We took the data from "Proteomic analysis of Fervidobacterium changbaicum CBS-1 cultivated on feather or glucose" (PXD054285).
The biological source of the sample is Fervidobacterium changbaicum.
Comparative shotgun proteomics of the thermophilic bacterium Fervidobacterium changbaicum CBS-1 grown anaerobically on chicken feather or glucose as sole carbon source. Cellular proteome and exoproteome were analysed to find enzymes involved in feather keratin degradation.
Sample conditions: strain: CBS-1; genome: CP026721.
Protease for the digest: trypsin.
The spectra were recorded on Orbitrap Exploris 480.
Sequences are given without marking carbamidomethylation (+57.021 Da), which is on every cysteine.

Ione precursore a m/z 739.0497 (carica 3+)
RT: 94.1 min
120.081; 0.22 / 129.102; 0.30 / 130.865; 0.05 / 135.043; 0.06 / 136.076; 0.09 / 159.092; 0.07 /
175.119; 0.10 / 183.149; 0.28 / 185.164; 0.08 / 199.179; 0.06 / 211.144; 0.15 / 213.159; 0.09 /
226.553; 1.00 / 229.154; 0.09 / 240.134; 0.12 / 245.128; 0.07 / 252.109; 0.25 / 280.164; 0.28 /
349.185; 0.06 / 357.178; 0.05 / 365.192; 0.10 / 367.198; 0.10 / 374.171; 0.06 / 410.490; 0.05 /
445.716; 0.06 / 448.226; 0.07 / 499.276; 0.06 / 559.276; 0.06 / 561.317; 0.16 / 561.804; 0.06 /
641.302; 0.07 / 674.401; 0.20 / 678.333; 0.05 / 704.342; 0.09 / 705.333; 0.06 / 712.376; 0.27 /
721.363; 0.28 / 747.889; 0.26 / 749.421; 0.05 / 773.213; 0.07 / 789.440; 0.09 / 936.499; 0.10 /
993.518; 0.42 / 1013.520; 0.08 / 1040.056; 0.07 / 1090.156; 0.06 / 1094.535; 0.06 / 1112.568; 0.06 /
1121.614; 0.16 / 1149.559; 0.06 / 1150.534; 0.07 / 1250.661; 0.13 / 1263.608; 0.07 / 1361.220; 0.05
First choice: HNLLQDPFEKGFDLILCR
Confidence: 0.99
Intensity explained: 37%
Bonds covered: 10 of 17
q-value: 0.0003
From protein: protein-glutamate O-methyltransferase (CBS1_04440, A0ABX5QRG7)
Residues: 211-228
Order taken from the database: H1-N2, L4-D6, P7-F8, F12-D13, I15-C17
Fragment assignments: 120.08 -> imm. F | 175.12 -> y1 | 252.11 -> b2 | 357.18 -> internal LQD | 365.19 -> b3 | 374.17 -> internal PFE | 561.32 -> y4 | 674.40 -> y5 | 704.34 -> b6-17 | 721.36 -> b6 | 747.89 -> y12^2+ | 936.50 -> y7 | 993.52 -> y8 | 1094.54 -> b9 | 1121.61 -> y9 | 1250.66 -> y10